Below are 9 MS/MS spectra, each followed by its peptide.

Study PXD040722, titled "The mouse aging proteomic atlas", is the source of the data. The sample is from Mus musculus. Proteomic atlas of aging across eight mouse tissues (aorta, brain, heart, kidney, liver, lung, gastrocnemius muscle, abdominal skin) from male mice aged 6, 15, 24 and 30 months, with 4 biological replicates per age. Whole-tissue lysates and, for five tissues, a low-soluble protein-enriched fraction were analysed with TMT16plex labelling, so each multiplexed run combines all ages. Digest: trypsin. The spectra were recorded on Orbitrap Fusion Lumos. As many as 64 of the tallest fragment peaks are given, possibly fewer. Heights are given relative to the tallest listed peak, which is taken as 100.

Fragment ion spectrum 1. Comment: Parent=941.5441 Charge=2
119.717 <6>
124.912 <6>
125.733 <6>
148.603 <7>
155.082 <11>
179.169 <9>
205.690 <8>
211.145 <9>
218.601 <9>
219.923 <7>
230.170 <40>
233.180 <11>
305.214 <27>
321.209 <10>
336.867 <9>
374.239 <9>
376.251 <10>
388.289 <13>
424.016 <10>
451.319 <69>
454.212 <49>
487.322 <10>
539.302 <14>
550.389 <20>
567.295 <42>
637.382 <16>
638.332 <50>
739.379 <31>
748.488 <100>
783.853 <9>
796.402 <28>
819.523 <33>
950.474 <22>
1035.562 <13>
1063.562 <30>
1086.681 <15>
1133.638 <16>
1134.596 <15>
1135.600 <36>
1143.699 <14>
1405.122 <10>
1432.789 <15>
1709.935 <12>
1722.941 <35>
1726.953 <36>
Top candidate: [+304.2071]-C[+45.9877]LATGPGIAPTVK[+304.2071] [good]
Source protein: Filamin-B (Flnb, Q80X90); Location: 1617-1629; Organism: Mus musculus; Precursor neutral mass: 1881.074 Da
Fragment ions: 155.082 internal GP | 305.214 cleaved tag | 451.319 y1 | 454.212 b1 | 539.302 a2 | 550.389 y2 | 567.295 b2 | 638.332 b3 | 739.379 b4 | 748.488 y4 | 796.402 b5 | 819.523 y5 | 950.474 b7 | 1035.562 a8 | 1063.562 b8 | 1086.681 y8 | 1134.596 b9 | 1143.699 y9

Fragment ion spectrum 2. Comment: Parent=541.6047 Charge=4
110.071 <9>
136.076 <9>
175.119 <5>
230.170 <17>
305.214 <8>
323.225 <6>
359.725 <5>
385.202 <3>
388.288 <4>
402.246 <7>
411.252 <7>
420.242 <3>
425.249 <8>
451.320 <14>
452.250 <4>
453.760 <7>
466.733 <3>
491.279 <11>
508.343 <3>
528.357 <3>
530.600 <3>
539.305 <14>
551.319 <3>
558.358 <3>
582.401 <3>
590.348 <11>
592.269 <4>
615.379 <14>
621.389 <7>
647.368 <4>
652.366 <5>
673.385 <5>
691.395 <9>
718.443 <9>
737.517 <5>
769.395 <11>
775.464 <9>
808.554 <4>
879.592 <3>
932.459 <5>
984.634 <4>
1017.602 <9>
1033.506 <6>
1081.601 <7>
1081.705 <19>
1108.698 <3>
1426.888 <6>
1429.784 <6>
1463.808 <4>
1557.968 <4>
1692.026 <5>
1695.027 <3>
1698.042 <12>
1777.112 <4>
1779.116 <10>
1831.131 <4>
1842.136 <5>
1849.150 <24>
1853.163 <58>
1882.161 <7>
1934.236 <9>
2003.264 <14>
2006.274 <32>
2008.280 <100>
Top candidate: [+304.2071]-K[+304.2071]AAGTATAK[+304.2071]K[+304.2071] [good]
Chemical formula: C72[13C]28H175N17[15N]8O25; Calculated mass: 2162.3893 Da; Cleavages seen: 5 of 9; Source protein: Histone H1.4 (H1-4, P43274); Location: 140-149; Organism: Mus musculus; Precursor neutral mass: 2162.390 Da
Fragment ions: 305.214 cleaved tag | 451.320 y1 | 528.357 y4^2 | 737.517 b1 | 808.554 b2 | 879.592 b3 | 1108.698 b6 | 1426.888 y9

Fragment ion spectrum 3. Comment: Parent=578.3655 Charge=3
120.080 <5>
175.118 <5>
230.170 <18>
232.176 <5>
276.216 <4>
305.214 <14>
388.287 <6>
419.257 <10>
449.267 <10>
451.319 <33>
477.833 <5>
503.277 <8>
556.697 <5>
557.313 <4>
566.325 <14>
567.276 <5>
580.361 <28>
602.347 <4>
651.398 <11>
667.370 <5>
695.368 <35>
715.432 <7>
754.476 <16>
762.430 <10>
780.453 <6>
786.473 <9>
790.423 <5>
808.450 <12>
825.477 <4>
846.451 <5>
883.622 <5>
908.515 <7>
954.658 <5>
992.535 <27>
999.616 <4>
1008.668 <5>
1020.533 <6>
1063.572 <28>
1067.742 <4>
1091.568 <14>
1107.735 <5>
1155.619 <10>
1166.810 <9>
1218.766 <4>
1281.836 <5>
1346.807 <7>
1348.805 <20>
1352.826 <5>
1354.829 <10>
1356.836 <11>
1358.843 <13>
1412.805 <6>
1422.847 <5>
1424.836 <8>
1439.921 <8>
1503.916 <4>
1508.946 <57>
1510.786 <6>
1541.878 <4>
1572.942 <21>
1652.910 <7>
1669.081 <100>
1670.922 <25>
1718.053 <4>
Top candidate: [+304.2071]-M[+15.9949]DVLAK[+304.2071]K[+304.2071] [good]
Chemical formula: C59[13C]21H140N12[15N]6O20S; Calculated mass: 1732.0739 Da; Cleavages seen: 6 of 6; Source protein: Proline dehydrogenase 1, mitochondrial (Prodh, Q9WU79); Location: 362-368; Organism: Mus musculus; Precursor neutral mass: 1732.075 Da
Fragment ions: 305.214 cleaved tag | 451.319 y1 | 477.833 y3^2 | 503.277 b2-CH4SO | 567.276 b2 | 602.347 b3-CH4SO | 715.432 b4-CH4SO | 883.622 y2 | 954.658 y3 | 1067.742 y4 | 1166.810 y5 | 1218.766 b6-CH4SO | 1281.836 y6

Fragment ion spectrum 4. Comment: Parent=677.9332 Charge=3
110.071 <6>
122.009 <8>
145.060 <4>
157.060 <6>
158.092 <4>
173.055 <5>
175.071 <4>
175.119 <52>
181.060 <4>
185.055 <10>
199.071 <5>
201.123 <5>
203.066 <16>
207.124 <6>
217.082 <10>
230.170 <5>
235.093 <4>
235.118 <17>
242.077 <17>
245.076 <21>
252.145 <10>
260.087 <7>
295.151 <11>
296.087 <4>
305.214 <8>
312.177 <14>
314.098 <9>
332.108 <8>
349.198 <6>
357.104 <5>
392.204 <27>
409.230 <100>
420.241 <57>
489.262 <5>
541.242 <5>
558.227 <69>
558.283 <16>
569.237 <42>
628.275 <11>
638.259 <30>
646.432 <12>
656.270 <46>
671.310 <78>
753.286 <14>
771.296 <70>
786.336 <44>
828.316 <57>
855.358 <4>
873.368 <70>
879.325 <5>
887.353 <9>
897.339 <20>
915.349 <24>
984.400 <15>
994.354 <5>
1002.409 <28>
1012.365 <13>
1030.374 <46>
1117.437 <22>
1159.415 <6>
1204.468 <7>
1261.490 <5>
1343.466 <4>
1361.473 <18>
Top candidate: [+304.2071]-DC[+45.9877]SDGSDESDLC[+45.9877]PHR [good]
Source protein: Low-density lipoprotein receptor-related protein 2 (Lrp2, A2ARV4); Location: 3539-3553; Organism: Mus musculus; Precursor neutral mass: 2030.778 Da
Fragment ions: 110.071 imm H | 145.060 internal GS | 158.092 y1-NH3 | 173.055 internal DG | 175.071 internal SD-CO | 175.119 y1 | 185.055 internal SD-H2O | 199.071 internal ES-H2O | 203.066 internal SD | 207.124 internal PH-CO | 217.082 internal ES | 235.118 internal PH | 242.077 internal SDG-H2O | 245.076 internal DE | 260.087 internal SDG | 295.151 y2-NH3 | 305.214 cleaved tag | 312.177 y2 | 314.098 internal SDE-H2O | 332.108 internal SDE | 392.204 y3-NH3 | 409.230 y3 | 420.241 b1 | 541.242 a2 | 558.227 y4 | 569.237 b2 | 628.275 a3 | 638.259 b3-H2O | 656.270 b3 | 671.310 y5 | 753.286 b4-H2O | 771.296 b4 | 786.336 y6 | 828.316 b5 | 855.358 y7-H2O | 873.368 y7 | 887.353 a6 | 897.339 b6-H2O | 915.349 b6 | 984.400 y8-H2O | 1002.409 y8 | 1012.365 b7-H2O | 1030.374 b7 | 1117.437 y9 | 1159.415 b8 | 1204.468 y10 | 1261.490 y11 | 1343.466 b10-H2O | 1361.473 b10

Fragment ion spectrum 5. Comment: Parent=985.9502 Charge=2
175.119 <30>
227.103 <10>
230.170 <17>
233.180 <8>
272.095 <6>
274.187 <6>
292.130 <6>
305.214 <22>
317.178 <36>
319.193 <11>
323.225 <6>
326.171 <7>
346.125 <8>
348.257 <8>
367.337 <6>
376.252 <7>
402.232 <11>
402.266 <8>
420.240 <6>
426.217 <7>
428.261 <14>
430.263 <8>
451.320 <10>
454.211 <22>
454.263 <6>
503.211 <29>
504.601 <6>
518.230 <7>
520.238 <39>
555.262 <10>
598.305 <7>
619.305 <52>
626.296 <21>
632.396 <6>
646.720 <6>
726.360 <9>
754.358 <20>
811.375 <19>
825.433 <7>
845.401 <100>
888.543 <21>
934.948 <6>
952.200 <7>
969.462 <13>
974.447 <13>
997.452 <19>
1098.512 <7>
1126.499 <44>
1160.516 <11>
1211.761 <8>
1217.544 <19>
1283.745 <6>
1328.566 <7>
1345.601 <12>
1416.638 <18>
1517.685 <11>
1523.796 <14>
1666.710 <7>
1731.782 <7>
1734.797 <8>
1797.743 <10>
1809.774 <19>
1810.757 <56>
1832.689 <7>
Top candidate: [+304.2071]-C[+45.9877]TAQGWEPEVPC[+45.9877]VR [good]
Precursor neutral mass: 1969.886 Da
Fragment ions: 175.119 y1 | 227.103 internal EP | 274.187 y2 | 305.214 cleaved tag | 326.171 internal PEV | 346.125 internal VPC[+45.9877] | 426.217 a1 | 454.211 b1 | 503.211 y4-NH3 | 520.238 y4 | 555.262 b2 | 598.305 a3 | 619.305 y5 | 626.296 b3 | 726.360 a4 | 754.358 b4 | 811.375 b5 | 845.401 y7 | 969.462 a6 | 974.447 y8 | 997.452 b6 | 1126.499 b7 | 1160.516 y9 | 1217.544 y10 | 1328.566 y11-NH3 | 1345.601 y11 | 1416.638 y12 | 1517.685 y13

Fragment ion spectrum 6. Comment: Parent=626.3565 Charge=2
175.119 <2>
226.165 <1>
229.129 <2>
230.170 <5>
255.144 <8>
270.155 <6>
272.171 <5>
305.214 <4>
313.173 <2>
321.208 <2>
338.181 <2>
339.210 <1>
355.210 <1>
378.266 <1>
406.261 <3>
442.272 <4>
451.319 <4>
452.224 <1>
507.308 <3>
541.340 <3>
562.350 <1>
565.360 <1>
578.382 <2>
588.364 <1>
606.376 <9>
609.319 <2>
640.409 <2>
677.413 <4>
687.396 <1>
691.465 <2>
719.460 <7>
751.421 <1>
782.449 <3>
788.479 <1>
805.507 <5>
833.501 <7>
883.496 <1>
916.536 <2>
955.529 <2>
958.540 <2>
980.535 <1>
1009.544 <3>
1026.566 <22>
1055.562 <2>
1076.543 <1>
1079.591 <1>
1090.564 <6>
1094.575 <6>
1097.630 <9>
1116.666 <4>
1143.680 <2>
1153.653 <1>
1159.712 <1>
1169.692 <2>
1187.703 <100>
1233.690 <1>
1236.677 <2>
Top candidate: [+304.2071]-TTVINM[+15.9949]PR [firm]
Chemical formula: C47[13C]7H95N13[15N]2O16S; Calculated mass: 1250.6977 Da; Cleavages seen: 7 of 7; Precursor neutral mass: 1250.698 Da
Fragment ions: 175.119 y1 | 255.144 y2-NH3 | 272.171 y2 | 305.214 cleaved tag | 355.210 y3-CH4SO | 378.266 a1 | 406.261 b1 | 507.308 b2 | 578.382 a3 | 588.364 b3-H2O | 606.376 b3 | 691.465 a4 | 719.460 b4 | 782.449 y7-CH4SO | 805.507 a5 | 833.501 b5 | 916.536 b6-CH4SO | 980.535 b6

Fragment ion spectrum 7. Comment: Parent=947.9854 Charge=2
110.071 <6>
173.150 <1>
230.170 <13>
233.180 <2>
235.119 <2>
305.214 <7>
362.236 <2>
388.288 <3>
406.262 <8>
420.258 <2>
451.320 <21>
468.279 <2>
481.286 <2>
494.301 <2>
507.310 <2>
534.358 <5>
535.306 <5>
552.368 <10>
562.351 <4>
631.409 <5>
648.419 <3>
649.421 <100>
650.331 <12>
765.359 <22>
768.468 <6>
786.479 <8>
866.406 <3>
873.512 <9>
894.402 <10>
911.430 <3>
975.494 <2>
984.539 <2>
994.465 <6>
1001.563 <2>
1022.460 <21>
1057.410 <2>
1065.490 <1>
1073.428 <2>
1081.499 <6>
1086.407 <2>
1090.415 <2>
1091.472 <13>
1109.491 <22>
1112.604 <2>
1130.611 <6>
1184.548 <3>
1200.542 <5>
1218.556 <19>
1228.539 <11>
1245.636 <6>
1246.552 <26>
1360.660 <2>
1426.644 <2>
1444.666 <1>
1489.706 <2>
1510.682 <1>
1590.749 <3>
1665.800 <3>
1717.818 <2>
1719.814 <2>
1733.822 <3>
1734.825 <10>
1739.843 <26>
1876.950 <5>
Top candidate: [+304.2071]-TEDDEQSHPTK[+304.2071] [firm]
Chemical formula: C67[13C]14H129N17[15N]4O30; Calculated mass: 1893.9565 Da; Cleavages seen: 10 of 10; Source protein: Claudin-18 (Cldn18, P56857); Location: 250-260; Organism: Mus musculus; Precursor neutral mass: 1893.956 Da
Fragment ions: 110.071 imm H | 235.119 internal HP | 305.214 cleaved tag | 406.262 b1 | 451.320 y1 | 507.310 a2 | 534.358 y2-H2O | 535.306 b2 | 552.368 y2 | 631.409 y3-H2O | 649.421 y3 | 650.331 b3 | 765.359 b4 | 768.468 y4-H2O | 786.479 y4 | 866.406 a5 | 873.512 y5 | 894.402 b5 | 984.539 y6-NH3 | 994.465 a6 | 1001.563 y6 | 1022.460 b6 | 1081.499 a7 | 1091.472 b7-H2O | 1109.491 b7 | 1112.604 y7-H2O | 1130.611 y7 | 1218.556 a8 | 1228.539 b8-H2O | 1245.636 y8 | 1246.552 b8 | 1360.660 y9 | 1426.644 b10-H2O | 1489.706 y10

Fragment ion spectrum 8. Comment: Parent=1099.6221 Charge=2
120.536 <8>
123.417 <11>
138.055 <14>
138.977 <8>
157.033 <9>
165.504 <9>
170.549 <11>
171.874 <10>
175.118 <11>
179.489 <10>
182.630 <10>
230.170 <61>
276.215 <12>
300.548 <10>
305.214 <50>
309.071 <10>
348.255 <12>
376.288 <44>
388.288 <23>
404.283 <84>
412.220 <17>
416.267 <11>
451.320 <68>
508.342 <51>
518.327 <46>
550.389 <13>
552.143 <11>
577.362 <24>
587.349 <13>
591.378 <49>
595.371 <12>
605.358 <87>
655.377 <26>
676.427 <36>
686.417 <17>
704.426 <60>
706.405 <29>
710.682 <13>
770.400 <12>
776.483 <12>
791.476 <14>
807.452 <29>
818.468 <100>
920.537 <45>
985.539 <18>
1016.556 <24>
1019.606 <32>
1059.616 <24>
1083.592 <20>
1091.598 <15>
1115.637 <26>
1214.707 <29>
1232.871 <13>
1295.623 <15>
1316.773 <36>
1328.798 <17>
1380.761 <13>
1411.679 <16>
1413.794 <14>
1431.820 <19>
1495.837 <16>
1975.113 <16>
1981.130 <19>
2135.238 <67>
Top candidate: [+304.2071]-VNSVNPTVVLTDM[+15.9949]GK[+304.2071] [firm]
Chemical formula: C83[13C]14H166N20[15N]4O30S; Calculated mass: 2197.2274 Da; Cleavages seen: 11 of 14; Source protein: Carbonyl reductase [NADPH] 2 (Cbr2, P08074); Location: 174-188; Organism: Mus musculus; Precursor neutral mass: 2197.230 Da
Fragment ions: 305.214 cleaved tag | 376.288 a1 | 404.283 b1 | 412.220 internal VNPT | 451.320 y1 | 508.342 y2 | 518.327 b2 | 577.362 a3 | 587.349 b3-H2O | 591.378 y3-CH4SO | 605.358 b3 | 655.377 y3 | 676.427 a4 | 686.417 b4-H2O | 704.426 b4 | 706.405 y4-CH4SO | 770.400 y4 | 807.452 y5-CH4SO | 818.468 b5 | 920.537 y6-CH4SO | 1019.606 y7-CH4SO | 1115.637 b8 | 1214.707 b9 | 1316.773 y10-CH4SO | 1380.761 y10

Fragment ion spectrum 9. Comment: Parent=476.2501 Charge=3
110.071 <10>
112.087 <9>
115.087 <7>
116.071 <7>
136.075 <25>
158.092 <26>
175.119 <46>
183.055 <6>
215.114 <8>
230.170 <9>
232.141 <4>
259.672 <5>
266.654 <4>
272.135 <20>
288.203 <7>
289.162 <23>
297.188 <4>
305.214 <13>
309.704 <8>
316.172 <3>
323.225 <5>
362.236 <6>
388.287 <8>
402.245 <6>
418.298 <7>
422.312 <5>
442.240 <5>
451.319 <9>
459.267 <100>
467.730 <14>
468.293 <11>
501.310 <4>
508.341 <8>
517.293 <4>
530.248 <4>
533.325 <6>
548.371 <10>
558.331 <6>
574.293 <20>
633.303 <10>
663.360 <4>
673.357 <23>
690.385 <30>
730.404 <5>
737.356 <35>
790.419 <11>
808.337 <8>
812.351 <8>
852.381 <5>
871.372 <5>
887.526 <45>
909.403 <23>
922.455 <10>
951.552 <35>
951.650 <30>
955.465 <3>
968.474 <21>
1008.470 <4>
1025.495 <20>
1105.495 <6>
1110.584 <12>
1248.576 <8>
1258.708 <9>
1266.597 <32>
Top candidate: [+304.2071]-GRGDYDGIGGR [firm]
Chemical formula: C53[13C]7H96N18[15N]2O20; Calculated mass: 1425.7285 Da; Cleavages seen: 10 of 10; Source protein: ATP-dependent RNA helicase DDX3X (Ddx3x, Q62167); Location: 100-110; Organism: Mus musculus; Precursor neutral mass: 1425.728 Da
Fragment ions: 112.087 imm R-NH3 | 136.075 imm Y | 158.092 y1-NH3 | 175.119 y1 | 215.114 y2-NH3 | 232.141 y2 | 259.672 b2^2 | 272.135 y3-NH3 | 289.162 y3 | 305.214 cleaved tag | 362.236 b1 | 402.245 y4 | 442.240 y5-NH3 | 459.267 y5 | 501.310 b2-NH3 | 558.331 b3-NH3 | 574.293 y6 | 673.357 b4-NH3 | 690.385 b4 | 737.356 y7 | 852.381 y8 | 909.403 y9 | 968.474 b6 | 1008.470 b7-NH3 | 1025.495 b7